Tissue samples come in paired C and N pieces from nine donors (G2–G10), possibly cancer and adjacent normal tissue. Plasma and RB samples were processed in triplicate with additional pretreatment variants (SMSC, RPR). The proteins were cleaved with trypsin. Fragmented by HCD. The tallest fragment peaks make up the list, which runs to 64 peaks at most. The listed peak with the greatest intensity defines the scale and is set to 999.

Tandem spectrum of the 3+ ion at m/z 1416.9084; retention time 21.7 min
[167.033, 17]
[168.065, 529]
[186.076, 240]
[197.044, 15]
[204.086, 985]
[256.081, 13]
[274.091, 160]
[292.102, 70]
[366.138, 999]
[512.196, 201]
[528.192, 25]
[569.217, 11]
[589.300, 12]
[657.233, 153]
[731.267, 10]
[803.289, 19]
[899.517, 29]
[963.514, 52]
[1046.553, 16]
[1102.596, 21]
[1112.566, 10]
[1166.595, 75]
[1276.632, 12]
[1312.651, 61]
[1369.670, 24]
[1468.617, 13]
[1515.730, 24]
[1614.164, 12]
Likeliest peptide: not identified